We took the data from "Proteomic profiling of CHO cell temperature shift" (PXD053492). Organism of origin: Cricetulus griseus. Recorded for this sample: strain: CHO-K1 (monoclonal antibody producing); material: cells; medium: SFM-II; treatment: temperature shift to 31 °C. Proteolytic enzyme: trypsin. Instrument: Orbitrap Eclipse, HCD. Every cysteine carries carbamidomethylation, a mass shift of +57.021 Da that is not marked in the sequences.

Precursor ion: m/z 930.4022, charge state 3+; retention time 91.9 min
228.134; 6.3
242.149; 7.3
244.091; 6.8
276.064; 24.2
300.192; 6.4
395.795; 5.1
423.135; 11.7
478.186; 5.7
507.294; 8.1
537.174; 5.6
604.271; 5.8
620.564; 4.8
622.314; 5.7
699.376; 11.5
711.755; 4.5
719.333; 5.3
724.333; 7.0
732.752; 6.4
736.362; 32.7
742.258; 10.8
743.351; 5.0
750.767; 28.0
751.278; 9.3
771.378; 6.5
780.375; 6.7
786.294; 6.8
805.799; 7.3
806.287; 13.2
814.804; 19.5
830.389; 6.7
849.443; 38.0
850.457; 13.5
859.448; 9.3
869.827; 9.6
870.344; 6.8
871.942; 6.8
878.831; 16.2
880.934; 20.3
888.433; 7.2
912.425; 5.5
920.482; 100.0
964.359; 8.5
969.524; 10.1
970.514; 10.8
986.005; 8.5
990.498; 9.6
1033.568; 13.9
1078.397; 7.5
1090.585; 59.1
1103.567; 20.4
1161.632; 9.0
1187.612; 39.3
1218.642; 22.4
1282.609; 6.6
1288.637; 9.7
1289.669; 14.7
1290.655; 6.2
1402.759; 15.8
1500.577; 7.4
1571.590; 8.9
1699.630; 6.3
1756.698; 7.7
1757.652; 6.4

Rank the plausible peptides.
CDFNSDSHSSTFDAGAGIALNDNFVK, probability 0.99

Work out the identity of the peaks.
920.482 [y8], 1090.585 [y10], 849.443 [y7], 736.362 [y6], 750.767 [b13^2], 276.064 [b2], 1218.642 [y12], 814.804 [b15^2], 878.831 [b17^2], 1289.669 [y13], 1033.568 [y9], 806.287 [b15-NH3^2], 423.135 [b3], 742.258 [b13-NH3^2], 869.827 [b17-H2O^2], 1161.632 [y11], 1571.590 [b14], 507.294 [y4], 242.149 [internal-AGI], 805.799 [b15-H2O^2], 786.294 [b14^2], 244.091 [internal-DAG], 228.134 [internal-LN], 1699.630 [b16], 622.314 [y5], 537.174 [b4], 719.333 [y6-NH3]

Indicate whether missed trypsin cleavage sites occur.
Missed sites: 0.

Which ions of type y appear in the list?
y4, y5, y6, y7, y8, y9, y10, y11, y12 and y13.

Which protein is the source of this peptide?
Glyceraldehyde-3-phosphate dehydrogenase (GAPDH, P17244), residues 282 to 307 (other genes whose proteins hold it: 9).